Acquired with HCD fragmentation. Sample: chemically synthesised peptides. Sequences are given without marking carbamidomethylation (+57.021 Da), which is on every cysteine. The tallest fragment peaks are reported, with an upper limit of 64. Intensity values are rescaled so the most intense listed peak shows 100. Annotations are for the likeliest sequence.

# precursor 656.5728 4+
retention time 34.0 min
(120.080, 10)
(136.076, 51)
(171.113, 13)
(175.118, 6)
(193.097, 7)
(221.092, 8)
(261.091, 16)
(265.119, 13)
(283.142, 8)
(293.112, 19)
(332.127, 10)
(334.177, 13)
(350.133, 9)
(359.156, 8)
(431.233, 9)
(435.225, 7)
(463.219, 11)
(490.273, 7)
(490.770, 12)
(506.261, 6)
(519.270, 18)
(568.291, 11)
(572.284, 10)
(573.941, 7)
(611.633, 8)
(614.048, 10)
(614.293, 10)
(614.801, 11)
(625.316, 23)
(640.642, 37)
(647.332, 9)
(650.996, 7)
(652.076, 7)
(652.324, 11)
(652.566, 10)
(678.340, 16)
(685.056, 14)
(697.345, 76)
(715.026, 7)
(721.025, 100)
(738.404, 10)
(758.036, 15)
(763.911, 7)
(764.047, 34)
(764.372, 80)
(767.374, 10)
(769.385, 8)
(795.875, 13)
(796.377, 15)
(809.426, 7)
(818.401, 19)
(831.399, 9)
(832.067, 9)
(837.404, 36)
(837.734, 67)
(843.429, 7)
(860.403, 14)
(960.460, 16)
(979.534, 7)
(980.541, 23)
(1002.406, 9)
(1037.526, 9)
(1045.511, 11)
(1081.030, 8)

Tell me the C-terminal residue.
Arginine, symbol R.

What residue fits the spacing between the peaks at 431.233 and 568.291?
Observed difference: 137.058. Matching residue: histidine (H). Residue mass: 137.059.

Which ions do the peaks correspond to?
136.076 imm(Y); 171.113 b2; 175.118 y1; 193.097 int(GY-CO); 221.092 int(GY); 265.119 int(YE-CO); 293.112 int(YE); 334.177 b3; 350.133 int(GYE); 431.233 y4; 435.225 a4; 463.219 b4; 519.270 y10(2+); 568.291 y5; 573.941 y17(3+); 611.633 y18(3+); 614.048 y24(4+); 614.293 b12(2+); 625.316 y6; 640.642 y19(3+); 652.076 precursor-H2O(4+); 652.324 precursor-NH3(4+); 678.340 y20(3+); 697.345 y21(3+); 721.025 y22(3+); 738.404 y7; 764.047 y23(3+); 767.374 y15(2+); 795.875 y16(2+); 796.377 y16(2+)+i; 809.426 y8; 818.401 y24(3+); 837.404 y25(3+); 837.734 y25(3+)+i; 860.403 y17(2+); 960.460 y19(2+); 1037.526 y10; 1045.511 y21(2+); 1081.030 y22(2+)

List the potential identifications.
LGYEAGLSLEGHGNTSPMALGHGQAR, 99%